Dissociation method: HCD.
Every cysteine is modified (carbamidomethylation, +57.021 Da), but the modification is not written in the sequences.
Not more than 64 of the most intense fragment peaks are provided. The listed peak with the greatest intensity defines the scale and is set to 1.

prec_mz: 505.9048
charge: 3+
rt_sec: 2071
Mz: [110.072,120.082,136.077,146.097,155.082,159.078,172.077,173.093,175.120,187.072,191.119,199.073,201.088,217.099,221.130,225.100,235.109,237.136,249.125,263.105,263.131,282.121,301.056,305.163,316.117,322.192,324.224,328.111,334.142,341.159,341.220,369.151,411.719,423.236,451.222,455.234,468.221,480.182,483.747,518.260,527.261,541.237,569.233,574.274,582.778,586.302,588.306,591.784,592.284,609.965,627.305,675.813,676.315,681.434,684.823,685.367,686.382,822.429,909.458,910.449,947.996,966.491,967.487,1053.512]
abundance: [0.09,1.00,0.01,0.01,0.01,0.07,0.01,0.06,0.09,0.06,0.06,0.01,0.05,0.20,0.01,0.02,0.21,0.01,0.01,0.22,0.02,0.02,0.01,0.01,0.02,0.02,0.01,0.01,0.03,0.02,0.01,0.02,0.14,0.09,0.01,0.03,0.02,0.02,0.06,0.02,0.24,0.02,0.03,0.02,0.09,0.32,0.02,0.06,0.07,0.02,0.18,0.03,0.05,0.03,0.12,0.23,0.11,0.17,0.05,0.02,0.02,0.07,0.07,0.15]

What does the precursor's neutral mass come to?
Applying (m/z − 1.00728) × 3 yields 1514.693 Da.

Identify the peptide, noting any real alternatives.
1. FDAESGSHVYTFR [very high]

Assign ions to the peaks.
immonium H: 110.072
immonium F: 120.082
immonium Y: 136.077
int. DA-CO: 159.078
int. AE-CO: 173.093
y1: 175.120
int. DA: 187.072
int. AE: 201.088
int. TF-CO: 221.130
int. SH: 225.100
a2: 235.109
int. HV: 237.136
int. TF: 249.125
b2: 263.105
int. GSH: 282.121
y2-NH3: 305.163
int. DAE: 316.117
y2: 322.192
b3: 334.142
int. SGSH: 369.151
y6++: 411.719
y3: 423.236
y7++: 455.234
y8++: 483.747
y9-H2O++: 518.260
y9++: 527.261
y10-H2O++: 582.778
y4: 586.302
y10++: 591.784
y10++ iso1: 592.284
y11++: 627.305
y12-H2O++: 675.813
y12-NH3++: 676.315
y12++: 684.823
y5: 685.367
y6: 822.429
y7: 909.458
y8: 966.491
y8 iso1: 967.487
y9: 1053.512